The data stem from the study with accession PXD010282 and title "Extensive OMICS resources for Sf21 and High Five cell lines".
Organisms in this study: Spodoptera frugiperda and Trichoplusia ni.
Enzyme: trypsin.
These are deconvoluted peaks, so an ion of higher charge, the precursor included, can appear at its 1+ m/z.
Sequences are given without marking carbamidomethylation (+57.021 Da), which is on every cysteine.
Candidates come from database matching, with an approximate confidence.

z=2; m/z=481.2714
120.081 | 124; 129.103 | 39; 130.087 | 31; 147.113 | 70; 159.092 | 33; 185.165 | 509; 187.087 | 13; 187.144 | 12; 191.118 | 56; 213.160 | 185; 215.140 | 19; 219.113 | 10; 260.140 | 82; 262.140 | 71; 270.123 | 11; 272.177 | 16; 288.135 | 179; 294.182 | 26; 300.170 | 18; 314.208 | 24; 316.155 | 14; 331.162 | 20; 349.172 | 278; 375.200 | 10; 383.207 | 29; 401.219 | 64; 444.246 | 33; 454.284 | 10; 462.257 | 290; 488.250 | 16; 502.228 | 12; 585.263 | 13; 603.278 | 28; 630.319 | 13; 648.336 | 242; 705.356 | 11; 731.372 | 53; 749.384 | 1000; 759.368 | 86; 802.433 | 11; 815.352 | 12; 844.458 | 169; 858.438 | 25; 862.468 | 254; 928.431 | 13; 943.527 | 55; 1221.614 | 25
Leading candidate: VLTWLSDK
Match confidence: 99%
Formula: C45H72N10O13
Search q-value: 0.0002
Ion assignments: 129.103 = y1-H2O, 130.087 = y1-NH3, 147.113 = y1, 159.092 = immonium W, 185.165 = a2, 187.144 = int(LT-CO), 213.160 = b2, 215.140 = int(LT), 260.140 = int(TW-CO), 262.140 = y2, 270.123 = int(TW-H2O), 272.177 = int(WL-CO), 288.135 = int(TW), 300.170 = int(WL), 314.208 = b3, 316.155 = y5-NH3++, 331.162 = y3-H2O, 349.172 = y3, 375.200 = y6++, 383.207 = int(LTW-H2O), 401.219 = int(LTW), 444.246 = y4-H2O, 462.257 = y4, 488.250 = int(TWLS), 502.228 = int(WLSD), 630.319 = y5-H2O, 648.336 = y5, 731.372 = y6-H2O, 749.384 = y6, 844.458 = y7-H2O, 862.468 = y7